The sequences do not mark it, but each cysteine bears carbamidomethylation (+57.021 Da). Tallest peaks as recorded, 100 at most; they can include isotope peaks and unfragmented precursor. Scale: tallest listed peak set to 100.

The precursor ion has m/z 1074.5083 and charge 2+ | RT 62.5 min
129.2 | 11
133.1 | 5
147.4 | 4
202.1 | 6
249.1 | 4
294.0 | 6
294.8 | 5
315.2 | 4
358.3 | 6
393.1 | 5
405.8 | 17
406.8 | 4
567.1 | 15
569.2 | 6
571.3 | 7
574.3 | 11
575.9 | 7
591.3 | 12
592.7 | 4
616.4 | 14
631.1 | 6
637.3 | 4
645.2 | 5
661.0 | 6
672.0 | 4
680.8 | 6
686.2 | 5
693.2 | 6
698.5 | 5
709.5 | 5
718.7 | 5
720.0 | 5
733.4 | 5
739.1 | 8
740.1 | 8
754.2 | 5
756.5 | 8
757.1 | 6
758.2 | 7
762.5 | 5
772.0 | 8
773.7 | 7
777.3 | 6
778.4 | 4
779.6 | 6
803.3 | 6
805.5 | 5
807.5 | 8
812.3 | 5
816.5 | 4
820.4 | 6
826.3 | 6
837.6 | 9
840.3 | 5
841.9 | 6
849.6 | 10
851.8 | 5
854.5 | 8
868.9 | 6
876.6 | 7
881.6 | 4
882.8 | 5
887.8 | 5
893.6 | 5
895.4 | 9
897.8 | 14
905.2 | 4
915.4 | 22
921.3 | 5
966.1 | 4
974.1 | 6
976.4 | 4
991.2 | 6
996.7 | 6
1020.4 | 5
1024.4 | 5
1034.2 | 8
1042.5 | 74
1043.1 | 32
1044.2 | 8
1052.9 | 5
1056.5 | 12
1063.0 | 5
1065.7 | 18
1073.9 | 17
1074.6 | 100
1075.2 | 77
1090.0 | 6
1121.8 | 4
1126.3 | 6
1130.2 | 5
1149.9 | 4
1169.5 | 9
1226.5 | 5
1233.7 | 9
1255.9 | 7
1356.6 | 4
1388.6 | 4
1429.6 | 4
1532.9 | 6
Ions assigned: 294.0 (y2 +FK), 393.1 (y3 +V), 591.3 (y5 +PT), 1233.7 (y10), 1532.9 (y13 +LAD), 315.2 (b3 +GTR), 616.4 (b6 +EGD), 915.4 (b9 +LAD), 1429.6 (b13), 779.6 (b14(2+) +Q), 129.2 (y1-18), 574.3 (y5-17), 849.6 (y7-17), 1065.7 (prec-18(2+))
Possible identities:
1) GTREGDLADGFYM(ox)QPTVFK (confidence 90%)
Mods: oxidation on M13
Chemical formula: C95H142N24O31S
Monoisotopic mass: 2146.9994 Da
Intensity explained: 15%
Bond coverage: 7 of 18
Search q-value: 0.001
Source protein: Aldehyde dehydrogenase (aldA, A0A1S1P1Q5)
Position in protein: 374-392
Organism: Methylorubrum extorquens
Precursor neutral mass: 2147.002 Da
Residues the ladder does not order: G1-R3, E4-D6, L7-D9, G10-M13, P15-T16, F18-K19

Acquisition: Species sampled: Methylorubrum extorquens PA1. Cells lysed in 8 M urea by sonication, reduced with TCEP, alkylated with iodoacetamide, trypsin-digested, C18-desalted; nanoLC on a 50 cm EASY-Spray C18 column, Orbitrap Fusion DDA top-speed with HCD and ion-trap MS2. Experimental condition: strain: PA1; material: bacterial cells; setting: in planta (Arabidopsis thaliana phyllosphere). The digest was prepared with trypsin. MS2 spectra: HCD, acquired on Orbitrap Fusion. Fragments were measured at unit resolution, so match them within 0.5 m/z.